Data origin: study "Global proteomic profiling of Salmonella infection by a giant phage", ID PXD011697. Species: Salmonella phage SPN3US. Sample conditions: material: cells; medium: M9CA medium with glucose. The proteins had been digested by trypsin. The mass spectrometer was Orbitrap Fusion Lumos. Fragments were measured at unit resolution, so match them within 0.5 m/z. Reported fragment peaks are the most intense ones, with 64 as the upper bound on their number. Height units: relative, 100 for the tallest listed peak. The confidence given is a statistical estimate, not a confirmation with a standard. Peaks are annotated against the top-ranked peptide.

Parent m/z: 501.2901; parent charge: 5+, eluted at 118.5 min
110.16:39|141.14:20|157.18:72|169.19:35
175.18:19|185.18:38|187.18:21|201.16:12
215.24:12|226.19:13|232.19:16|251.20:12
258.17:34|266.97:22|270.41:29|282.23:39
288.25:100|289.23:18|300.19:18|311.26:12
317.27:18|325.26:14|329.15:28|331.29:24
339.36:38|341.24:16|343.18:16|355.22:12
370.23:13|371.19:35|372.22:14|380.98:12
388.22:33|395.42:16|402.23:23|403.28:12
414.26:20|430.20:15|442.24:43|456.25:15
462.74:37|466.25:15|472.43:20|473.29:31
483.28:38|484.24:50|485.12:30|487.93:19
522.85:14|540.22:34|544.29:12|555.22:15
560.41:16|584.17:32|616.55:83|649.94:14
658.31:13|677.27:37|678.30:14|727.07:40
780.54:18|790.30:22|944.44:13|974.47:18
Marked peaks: 110.16 = imm H; 157.18 = a2; 175.18 = y1; 185.18 = b2; 288.25 = y2; 339.36 = y5++; 343.18 = a4; 371.19 = b4; 414.26 = a5; 442.24 = b5; 487.93 = y8++; 540.22 = y4; 544.29 = y9++; 555.22 = b6; 584.17 = y15+++; 616.55 = y16+++; 658.31 = y11++; 677.27 = y5; 678.30 = y5 isotope; 727.07 = y12++; 790.30 = y6; 974.47 = y8 or y17++
Assignment: AIADAITPALLHEVIAILHHDLR
Confidence in the match: high, 99%
Runners-up: -
Elemental formula: C114H188N32O31
Mass error: +0.9 ppm
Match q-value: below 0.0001
Measured neutral mass: 2501.414 Da